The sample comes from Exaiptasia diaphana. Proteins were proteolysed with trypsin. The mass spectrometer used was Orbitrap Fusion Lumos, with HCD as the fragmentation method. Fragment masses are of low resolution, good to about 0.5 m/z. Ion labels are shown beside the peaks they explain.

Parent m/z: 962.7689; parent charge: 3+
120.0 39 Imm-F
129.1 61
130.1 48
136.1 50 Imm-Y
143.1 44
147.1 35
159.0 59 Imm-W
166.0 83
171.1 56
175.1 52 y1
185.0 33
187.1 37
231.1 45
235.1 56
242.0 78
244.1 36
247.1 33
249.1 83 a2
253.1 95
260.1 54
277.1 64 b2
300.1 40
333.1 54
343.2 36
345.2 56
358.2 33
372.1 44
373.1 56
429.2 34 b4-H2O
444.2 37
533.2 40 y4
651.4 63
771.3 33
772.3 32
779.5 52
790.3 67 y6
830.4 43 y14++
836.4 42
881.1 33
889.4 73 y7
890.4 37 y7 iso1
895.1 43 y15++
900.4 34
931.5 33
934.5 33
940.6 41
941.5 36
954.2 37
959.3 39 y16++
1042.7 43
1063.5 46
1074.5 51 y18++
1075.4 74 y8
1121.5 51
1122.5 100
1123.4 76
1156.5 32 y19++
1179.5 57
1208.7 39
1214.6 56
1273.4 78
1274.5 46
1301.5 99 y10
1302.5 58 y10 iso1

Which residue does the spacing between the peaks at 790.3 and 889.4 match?
Difference 99.1, in line with valine (V) (residue mass 99.1).

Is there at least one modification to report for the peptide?
Nope.

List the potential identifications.
EFLGEYTEEEGAETPEWVQEETKR
Confidence in the match: confident

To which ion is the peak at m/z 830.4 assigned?
m/z 830.4 represents y14++, namely the last 14 residues (GAETPEWVQEETKR), charge 2+.

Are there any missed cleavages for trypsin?
The sequence shows 1: after K23.